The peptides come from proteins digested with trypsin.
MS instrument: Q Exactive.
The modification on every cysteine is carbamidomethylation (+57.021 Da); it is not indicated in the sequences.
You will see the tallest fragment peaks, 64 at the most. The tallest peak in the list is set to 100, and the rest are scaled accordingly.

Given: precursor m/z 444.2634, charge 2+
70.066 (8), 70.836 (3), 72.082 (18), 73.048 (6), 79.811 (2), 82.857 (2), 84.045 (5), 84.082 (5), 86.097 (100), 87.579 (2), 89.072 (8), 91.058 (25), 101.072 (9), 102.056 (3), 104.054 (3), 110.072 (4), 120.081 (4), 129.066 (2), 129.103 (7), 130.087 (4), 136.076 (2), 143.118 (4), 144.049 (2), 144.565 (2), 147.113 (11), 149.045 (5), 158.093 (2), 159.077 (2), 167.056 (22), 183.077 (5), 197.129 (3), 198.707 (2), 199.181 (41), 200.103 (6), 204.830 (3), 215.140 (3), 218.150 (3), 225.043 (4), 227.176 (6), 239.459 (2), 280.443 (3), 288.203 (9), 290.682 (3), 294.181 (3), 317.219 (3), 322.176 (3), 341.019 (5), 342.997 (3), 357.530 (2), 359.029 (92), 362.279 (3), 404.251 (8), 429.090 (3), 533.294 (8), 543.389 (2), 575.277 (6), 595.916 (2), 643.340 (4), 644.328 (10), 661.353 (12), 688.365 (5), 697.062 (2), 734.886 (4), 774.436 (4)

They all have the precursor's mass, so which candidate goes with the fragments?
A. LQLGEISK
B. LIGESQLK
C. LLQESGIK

C, that is, LLQESGIK. The matched b and y ions number 3 for A, 4 for B and 7 for C.

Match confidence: 99%
Labelled peaks:
L/I immonium: 86.097
a2: 199.181
y6: 661.353
y1: 147.113
y6-NH3: 644.328
Q immonium: 101.072
y4: 404.251
y5: 533.294
y1-H2O: 129.103
b2: 227.176
E-H2O immonium: 84.045
K-NH3 immonium: 84.082
y7: 774.436
y1-NH3: 130.087
y6-H2O: 643.340
E immonium: 102.056
y3: 317.219
y6-H2O^2: 322.176